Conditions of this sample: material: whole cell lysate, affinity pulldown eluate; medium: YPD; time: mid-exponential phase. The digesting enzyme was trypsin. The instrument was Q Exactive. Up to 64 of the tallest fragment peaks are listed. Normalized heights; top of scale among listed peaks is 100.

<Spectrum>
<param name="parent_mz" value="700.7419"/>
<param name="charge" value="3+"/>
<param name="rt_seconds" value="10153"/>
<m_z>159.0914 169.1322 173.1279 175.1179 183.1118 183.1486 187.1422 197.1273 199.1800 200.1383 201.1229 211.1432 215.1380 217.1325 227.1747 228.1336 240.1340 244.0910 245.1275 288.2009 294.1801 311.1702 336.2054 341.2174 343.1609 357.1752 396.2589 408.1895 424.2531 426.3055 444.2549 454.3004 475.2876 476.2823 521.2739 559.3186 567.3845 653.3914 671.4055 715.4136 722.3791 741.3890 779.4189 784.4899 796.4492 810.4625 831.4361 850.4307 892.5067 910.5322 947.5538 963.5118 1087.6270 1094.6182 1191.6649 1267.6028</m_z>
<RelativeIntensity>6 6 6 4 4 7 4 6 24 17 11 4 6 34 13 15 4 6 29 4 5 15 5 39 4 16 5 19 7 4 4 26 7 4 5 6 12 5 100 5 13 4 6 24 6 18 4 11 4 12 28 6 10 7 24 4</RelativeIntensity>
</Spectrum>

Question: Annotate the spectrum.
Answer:
y4: 475.29
y6 +PV: 671.41
y6++: 336.21
y7 +L: 784.49
y8 +Y: 947.55
y9 +F: 1094.62
y10 +P: 1191.66
b2 +LI: 227.17
b3 +N: 341.22
b4 +I: 454.30
b5 +L: 567.38
b7 +QD: 810.46
y6-H2O: 653.39
b8-NH3: 892.51
a2: 199.18
a4: 426.31
internal-VP-CO: 169.13
internal-LP-CO: 183.15
internal-LT-CO: 187.14
internal-VP: 197.13
internal-IN-CO: 200.14
internal-LP: 211.14
internal-LT: 215.14
internal-PF-CO: 217.13
internal-IN: 228.13
internal-QD: 244.09
internal-PF: 245.13
internal-PVN: 311.17
internal-QDV: 343.16
internal-LQD: 357.18
internal-PFY: 408.19
internal-LPVN: 424.25
internal-PFYL: 521.27

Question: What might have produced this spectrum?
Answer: LINILQDVPFYLPVNLTK (prob. 99%)

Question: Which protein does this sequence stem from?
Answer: RSC complex subunit (RSC30, A6ZSW2), residues 565 to 582.

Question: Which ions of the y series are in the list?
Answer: y4, y6, y7, y8, y9 and y10.

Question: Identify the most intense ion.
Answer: Peak at m/z 671.4055, assigned y6: the last 6 residues (PVNLTK), charge 1+.